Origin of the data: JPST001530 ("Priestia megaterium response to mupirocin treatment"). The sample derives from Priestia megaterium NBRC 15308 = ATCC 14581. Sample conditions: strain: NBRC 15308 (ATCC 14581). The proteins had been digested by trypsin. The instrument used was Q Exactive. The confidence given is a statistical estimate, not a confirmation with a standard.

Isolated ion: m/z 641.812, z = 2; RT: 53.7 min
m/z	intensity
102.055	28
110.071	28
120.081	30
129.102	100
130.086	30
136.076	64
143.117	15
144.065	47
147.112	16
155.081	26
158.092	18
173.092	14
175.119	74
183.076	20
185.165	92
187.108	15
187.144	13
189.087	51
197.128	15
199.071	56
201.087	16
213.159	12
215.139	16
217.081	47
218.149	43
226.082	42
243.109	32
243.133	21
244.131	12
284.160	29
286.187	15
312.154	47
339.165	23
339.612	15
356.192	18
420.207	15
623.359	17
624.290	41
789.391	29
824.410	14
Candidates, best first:
1. DTLETVGFSDAK, confident
Modifications: none
Molecular formula: C55H87N13O22
Theoretical neutral mass: 1281.6089 Da
Share of listed intensity explained: 41%
Bonds covered: 6 of 11
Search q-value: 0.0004
From protein: Malonyl CoA-acyl carrier protein transacylase (fabD, A0A0B6AIH1)
Protein positions: 214-225
Protein's organism: Priestia megaterium
Order not shown by the fragments: D1-T2, L3-E4, T5-V6, G7-F8, S9-D10
Peak annotations: y1 = 147.112, y2 = 218.149, y4 = 420.207, y6 = 624.290, y8 = 824.410, b2 = 217.081, y1-18 = 129.102, y1-17 = 130.086, b2-18 = 199.071, b3-18 = 312.154, a2 = 189.087, Imm-E = 102.055, Imm-F = 120.081